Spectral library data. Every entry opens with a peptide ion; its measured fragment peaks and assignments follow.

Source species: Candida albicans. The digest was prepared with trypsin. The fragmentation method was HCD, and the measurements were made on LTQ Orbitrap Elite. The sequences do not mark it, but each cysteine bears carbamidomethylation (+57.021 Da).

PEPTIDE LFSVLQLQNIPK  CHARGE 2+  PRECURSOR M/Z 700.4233
101.072 10 Q immonium
102.056 13
110.072 28
120.082 100 F immonium
129.103 41 y1-H2O
130.087 12 y1-NH3
133.044 15
136.077 57
147.114 28 y1
157.135 21
159.114 15 SV-CO internal
175.120 14
183.150 11 IP-CO internal
187.109 21 SV internal
187.145 10
199.182 12
211.146 10 IP internal
215.104 70
215.137 11
233.166 58 a2
240.136 10
242.152 20 LQ internal
244.167 60 y2
261.162 32 b2
283.146 16
286.141 56
310.177 10
330.183 34 b3-H2O
348.194 18 b3
353.220 12
356.195 13 LQN internal
599.355 10 y5
617.279 18
712.439 14 y6
840.501 16 y7
872.437 16
953.585 20 y8
1001.479 22
1028.535 13
1139.682 15 y10
Reliability: high, 99%

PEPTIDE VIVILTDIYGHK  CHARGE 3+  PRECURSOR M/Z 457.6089
110.072 24 H immonium
120.082 47
129.103 28 y1-H2O
130.087 21 y1-NH3
136.076 12 Y immonium
147.114 31 y1
159.092 8
167.155 29
169.135 9
173.129 18
175.120 17
185.166 100 a2
195.089 9 GH internal
195.150 23 b2-H2O
197.129 15
199.182 20 IL-CO internal
201.124 9
213.161 43 b2
223.145 35
225.197 13
227.177 8 IL internal
245.166 10
246.158 12
260.198 20
273.161 19
284.173 11 y2
310.214 8
336.230 11
341.189 9
342.202 8
430.269 19
492.294 8
504.259 13 y4
546.267 9
577.339 13
664.342 8
690.423 12
732.371 8 y6
833.419 19 y7
946.503 20 y8
Reliability: high, 99%

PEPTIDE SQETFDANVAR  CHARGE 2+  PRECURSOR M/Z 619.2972
101.072 31 Q immonium
104.054 28
105.067 81
110.072 33
120.082 17 F immonium
129.103 36
130.087 18
136.077 40
147.114 28
160.080 65
175.120 29 y1
181.062 30
199.073 21 b2-NH3
199.182 40
200.141 23
201.124 36
205.102 29
216.099 100 b2
225.100 24
229.118 19
246.157 14 y2
260.199 14
345.143 17 b3
428.251 29
462.768 19
473.249 18
506.286 23
530.307 53 y5
621.374 14
645.340 42 y6
658.331 29
716.435 17
786.390 29
787.491 26
792.406 44 y7
885.459 14
893.451 58 y8
1004.486 16 y9-H2O
1011.572 19
1022.495 69 y9
Reliability: high, 99%

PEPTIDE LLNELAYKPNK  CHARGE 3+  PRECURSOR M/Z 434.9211
100.113 31
120.082 70
129.103 100 y1-H2O
130.066 18
130.087 23 y1-NH3
132.082 13
136.077 33 Y immonium
147.114 33 y1
159.093 90
170.061 15
173.057 10
173.130 14
187.088 9
199.182 44 a2
201.124 8
212.104 8
216.099 24
226.083 9
228.136 12
233.130 29
244.094 29
244.167 12
261.125 26
275.656 10
284.163 9
292.167 9
319.163 32
330.637 8
340.153 8
341.220 69 b3
357.179 19 LNE internal
358.212 50 y3
408.195 13
486.306 9 y4
491.212 49
649.370 12 y5
677.292 14
720.408 26 y6
743.446 17
833.492 15 y7
Reliability: high, 98%